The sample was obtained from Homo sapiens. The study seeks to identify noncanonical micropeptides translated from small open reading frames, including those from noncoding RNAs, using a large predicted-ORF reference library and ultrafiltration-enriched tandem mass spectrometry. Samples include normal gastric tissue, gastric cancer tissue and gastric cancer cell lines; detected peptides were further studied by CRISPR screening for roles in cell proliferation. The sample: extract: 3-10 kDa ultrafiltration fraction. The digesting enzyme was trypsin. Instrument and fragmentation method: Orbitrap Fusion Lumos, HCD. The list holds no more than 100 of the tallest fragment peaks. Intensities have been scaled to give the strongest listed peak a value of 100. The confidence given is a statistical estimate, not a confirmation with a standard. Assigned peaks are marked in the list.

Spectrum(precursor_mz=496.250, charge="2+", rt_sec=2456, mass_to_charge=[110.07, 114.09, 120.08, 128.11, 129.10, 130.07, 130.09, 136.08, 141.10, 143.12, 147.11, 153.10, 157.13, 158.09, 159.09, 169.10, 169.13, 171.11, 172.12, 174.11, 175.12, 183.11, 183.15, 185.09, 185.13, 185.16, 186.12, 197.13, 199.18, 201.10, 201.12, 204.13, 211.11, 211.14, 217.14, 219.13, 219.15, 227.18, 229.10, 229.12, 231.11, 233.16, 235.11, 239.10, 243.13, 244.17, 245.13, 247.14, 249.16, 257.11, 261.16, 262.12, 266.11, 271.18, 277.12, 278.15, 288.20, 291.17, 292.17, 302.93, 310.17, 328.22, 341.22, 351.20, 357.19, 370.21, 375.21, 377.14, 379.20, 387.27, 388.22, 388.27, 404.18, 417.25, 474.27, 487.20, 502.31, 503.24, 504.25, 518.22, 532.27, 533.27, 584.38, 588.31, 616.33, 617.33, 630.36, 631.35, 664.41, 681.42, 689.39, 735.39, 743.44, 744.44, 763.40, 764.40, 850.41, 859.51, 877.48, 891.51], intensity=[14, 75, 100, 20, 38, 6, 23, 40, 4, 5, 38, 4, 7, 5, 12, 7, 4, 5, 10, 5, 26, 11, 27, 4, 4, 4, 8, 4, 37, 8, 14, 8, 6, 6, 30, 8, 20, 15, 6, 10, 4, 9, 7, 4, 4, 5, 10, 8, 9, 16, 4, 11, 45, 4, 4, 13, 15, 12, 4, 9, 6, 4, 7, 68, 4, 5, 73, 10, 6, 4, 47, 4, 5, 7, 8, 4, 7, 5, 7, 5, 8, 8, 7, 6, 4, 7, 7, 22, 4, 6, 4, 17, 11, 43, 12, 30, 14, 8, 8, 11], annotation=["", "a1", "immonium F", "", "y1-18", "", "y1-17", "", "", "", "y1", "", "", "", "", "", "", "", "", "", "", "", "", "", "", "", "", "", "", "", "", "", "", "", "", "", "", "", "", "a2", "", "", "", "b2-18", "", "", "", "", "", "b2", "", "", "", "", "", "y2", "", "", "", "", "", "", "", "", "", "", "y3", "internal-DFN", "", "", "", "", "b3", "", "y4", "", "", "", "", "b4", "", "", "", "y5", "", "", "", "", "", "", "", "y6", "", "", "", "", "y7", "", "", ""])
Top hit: (+42.01)-VDFNVPMK
Confidence in the match: good
Modifications: acetylation on the N-terminus; Order taken from the database: none